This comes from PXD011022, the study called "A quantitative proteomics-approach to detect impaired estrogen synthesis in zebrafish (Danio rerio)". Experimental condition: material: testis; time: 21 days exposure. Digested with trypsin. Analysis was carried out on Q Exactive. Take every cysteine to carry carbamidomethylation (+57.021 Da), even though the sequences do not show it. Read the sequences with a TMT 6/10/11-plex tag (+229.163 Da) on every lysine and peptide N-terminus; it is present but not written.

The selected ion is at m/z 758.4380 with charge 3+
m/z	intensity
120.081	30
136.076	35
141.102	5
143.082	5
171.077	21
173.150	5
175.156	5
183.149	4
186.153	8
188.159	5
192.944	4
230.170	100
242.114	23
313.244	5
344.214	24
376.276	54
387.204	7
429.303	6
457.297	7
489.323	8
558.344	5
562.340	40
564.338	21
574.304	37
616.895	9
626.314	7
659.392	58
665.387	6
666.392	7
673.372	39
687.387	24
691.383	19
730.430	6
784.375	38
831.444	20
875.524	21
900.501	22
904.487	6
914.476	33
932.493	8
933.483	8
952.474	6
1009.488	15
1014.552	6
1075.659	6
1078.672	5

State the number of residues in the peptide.
It contains 15 residues.

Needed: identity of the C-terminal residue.
Lysine, written K.

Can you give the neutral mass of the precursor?
The m/z less the proton mass (1.00728), all multiplied by 3, is 2272.292 Da.

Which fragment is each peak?
376.276 (y1 +K); 564.338 (y3 +GM); 665.387 (y4 +T); 875.524 (y6 +PL); 616.895 (y7++ +K); 344.214 (b1 +N); 457.297 (b2 +L); 558.344 (b3 +T); 687.387 (b4 +E); 900.501 (y13-NH3++); 691.383 (b9-NH3++); 429.303 (a2); 659.392 (a4); 230.170 (tag ion)

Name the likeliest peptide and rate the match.
NLTEAPADKPLTGMK, 99%
Probably mixed in: GTGEVTGTVYFNQEGEK (3+, m/z 758.72): 562.340 (y3); 574.304 (b4); 673.372 (b5); 831.444 (b7); 932.493 (b8); 933.483 (y6)